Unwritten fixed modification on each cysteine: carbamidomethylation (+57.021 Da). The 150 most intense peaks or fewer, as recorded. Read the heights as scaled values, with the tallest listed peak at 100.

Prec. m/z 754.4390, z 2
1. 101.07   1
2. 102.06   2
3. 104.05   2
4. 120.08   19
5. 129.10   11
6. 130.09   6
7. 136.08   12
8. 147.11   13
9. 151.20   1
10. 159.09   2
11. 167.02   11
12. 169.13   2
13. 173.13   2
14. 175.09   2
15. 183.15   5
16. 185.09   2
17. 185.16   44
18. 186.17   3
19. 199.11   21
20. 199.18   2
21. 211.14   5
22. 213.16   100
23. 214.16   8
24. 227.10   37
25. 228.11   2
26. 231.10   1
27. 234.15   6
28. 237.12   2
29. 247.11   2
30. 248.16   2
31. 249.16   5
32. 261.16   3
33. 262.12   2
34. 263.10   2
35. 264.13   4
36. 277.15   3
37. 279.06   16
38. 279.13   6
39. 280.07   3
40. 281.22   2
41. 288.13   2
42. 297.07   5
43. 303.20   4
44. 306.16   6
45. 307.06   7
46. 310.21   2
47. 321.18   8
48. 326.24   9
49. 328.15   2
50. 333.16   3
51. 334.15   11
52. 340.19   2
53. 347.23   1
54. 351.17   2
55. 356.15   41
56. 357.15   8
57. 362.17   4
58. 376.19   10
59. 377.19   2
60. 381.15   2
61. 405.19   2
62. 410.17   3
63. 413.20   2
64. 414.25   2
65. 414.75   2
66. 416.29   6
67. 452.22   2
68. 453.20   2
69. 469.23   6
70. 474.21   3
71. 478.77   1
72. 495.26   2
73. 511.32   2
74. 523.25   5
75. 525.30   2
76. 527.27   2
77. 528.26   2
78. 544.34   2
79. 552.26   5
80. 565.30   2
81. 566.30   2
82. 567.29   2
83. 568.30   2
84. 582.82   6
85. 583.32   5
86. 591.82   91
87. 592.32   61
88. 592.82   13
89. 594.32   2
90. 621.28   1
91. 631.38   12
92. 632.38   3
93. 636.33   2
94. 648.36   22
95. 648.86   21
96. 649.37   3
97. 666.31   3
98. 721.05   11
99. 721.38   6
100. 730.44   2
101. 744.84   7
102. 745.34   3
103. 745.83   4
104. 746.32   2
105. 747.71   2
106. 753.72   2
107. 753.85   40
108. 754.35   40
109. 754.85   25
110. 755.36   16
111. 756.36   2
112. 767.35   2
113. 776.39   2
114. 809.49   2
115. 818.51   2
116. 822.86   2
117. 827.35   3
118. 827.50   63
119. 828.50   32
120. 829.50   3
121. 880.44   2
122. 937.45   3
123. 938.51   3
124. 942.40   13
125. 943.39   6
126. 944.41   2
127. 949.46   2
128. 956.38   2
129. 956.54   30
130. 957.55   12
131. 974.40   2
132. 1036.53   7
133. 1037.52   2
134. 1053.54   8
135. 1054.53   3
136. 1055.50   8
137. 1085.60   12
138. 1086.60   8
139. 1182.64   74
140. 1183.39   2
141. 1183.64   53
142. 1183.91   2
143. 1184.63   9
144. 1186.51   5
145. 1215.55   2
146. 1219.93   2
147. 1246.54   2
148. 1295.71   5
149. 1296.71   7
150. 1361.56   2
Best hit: VLLPEEPVSQLGVK
Probability: 99%
Next best: none found
Formula: C69H118N16O21
Monoisotopic mass: 1506.8657 Da
Matched intensity: 64%
Bonds covered: 10 of 13
Taxon: Homo sapiens
Neutral mass: 1506.863 Da
Order not fixed by the main ion series: V1-L2, P4-E5, G12-V13
What each peak is:
- b2+, 213.16
- y11++, 591.82
- y11+, 1182.64
- y8+, 827.50
- y11++ iso1, 592.32
- y11+ iso1, 1183.64
- a2+, 185.16
- int PEE, 356.15
- int PE, 227.10
- y8+ iso1, 828.50
- y9+, 956.54
- y12++, 648.36
- int PE-CO, 199.11
- y12++ iso1, 648.86
- y1+, 147.11
- y11++ iso2, 592.82
- y9+ iso1, 957.55
- y6+, 631.38
- y1-H2O+, 129.10
- b3+, 326.24
- int PEE iso1, 357.15
- b2+ iso1, 214.16
- y12+ iso1, 1296.71
- int LPEE, 469.23
- y11-H2O++, 582.82
- y1-NH3+, 130.09
- y4+, 416.29
- y12+, 1295.71
- y11-H2O++ iso1, 583.32
- int LP-CO, 183.15
- int LP, 211.14
- int PEEPV, 552.26
- y3+, 303.20
- y8+ iso2, 829.50
- a2+ iso1, 186.17
- y6+ iso1, 632.38
- y12++ iso2, 649.37
- int PVSQL, 525.30
- y8++, 414.25
- y7+, 730.44
- int EPVS, 413.20
- Imm-E, 102.06
- y5+, 544.34
- int PE iso1, 228.11
- int PEEP, 453.20
- int LPE, 340.19
- y8-H2O+, 809.49
- y8++ iso1, 414.75
- Imm-Q, 101.07
- y9++, 478.77

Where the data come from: The sample is from Homo sapiens. Sample details: method: Q Exactive, LC-MS/MS. Tandem mass spectra were obtained by HCD.